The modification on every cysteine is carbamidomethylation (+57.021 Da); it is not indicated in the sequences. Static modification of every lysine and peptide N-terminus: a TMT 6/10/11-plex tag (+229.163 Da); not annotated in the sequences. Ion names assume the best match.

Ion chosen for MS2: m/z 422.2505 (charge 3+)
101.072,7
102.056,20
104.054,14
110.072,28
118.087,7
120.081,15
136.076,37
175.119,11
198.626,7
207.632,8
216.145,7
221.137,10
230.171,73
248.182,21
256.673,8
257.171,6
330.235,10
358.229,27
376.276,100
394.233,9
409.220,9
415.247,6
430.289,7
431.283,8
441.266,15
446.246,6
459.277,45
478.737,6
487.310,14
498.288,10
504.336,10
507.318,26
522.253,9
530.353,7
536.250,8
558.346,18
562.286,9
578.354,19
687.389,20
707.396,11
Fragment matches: 376.276 -> y1, 507.318 -> y2, 578.354 -> y3, 707.396 -> y4, 358.229 -> b1, 459.277 -> b2, 558.346 -> b3, 687.389 -> b4, 441.266 -> b2-H2O, 330.235 -> a1, 431.283 -> a2, 530.353 -> a3, 101.072 -> imm Q, 102.056 -> imm E, 104.054 -> imm M, 230.171 -> whole tag
Sequences that fit:
* QTVEAMK - 99%
PTMs: only the fixed ones; Monoisotopic mass: 1263.7263 Da; Share of listed intensity explained: 61%; Protein: Inter-alpha-trypsin inhibitor heavy chain 2 (ITIH2, A0AAA9RW75); Location: 401-407; Species: Bos taurus; Neutral mass: 1263.730 Da; Order not fixed by the main ion series: none

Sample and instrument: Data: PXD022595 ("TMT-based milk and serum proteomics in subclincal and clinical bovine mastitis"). Taxonomy: Bos taurus. Recorded for this sample: material: serum. Protease for the digest: trypsin. Mass spectrometer: Q Exactive.